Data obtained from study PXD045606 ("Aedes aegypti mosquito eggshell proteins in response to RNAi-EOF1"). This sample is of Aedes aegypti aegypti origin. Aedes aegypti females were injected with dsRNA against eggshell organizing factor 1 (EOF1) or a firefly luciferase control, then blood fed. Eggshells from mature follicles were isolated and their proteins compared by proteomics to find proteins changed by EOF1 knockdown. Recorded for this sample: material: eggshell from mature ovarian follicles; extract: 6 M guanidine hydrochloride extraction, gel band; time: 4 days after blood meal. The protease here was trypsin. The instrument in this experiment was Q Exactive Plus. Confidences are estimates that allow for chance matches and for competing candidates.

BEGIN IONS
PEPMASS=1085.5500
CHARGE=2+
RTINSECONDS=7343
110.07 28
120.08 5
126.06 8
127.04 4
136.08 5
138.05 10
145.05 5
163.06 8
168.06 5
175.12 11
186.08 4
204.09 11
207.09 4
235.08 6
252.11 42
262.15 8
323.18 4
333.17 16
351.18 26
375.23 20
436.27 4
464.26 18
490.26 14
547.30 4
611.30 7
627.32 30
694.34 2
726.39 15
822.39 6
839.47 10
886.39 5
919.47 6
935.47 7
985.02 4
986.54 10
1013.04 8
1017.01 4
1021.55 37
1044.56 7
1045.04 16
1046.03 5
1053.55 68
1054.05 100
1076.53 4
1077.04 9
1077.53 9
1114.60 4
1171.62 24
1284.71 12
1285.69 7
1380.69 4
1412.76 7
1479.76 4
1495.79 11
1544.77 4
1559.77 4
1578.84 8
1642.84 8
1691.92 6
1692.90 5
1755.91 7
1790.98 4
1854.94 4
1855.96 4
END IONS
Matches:
#1 HNVLM[Oxidation]M[Oxidation]QLGQFLVHDISR, 0.99
PTMs: oxidation on M5 and oxidation on M6; Elemental formula: C94H152N28O27S2; Monoisotopic mass: 2169.0823 Da; Error: +1.4 ppm; Explained intensity: 72%; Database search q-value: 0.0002; Precursor neutral mass: 2169.085 Da
Fragment annotation:
- y1, 175.12
- y2, 262.15
- y3, 375.23
- y4, 490.26
- y5, 627.32
- y6, 726.39
- y7, 839.47
- y8, 986.54
- y9, 1114.60
- y10, 1171.62
- y11, 1284.71
- y12, 1412.76
- y17^2+, 1017.01
- b2, 252.11
- b3, 351.18
- b4, 464.26
- b5, 611.30
- b7, 886.39
- y14-CH4SO, 1642.84
- y15-CH4SO, 1755.91
- y17-CH4SO^2+, 985.02
- b2-NH3, 235.08
- b3-H2O, 333.17
- b5-CH4SO, 547.30
- b6-CH4SO, 694.34
- b7-CH4SO, 822.39
- b8-CH4SO, 935.47
- a3, 323.18
- a4, 436.27
- precursor-CH4SO^2+, 1053.55
- precursor-H2O^2+, 1076.53
- imm H, 110.07
- imm F, 120.08
- precursor-CH4SO^2+ M+1, 1054.05
- precursor-H2O^2+ M+1, 1077.04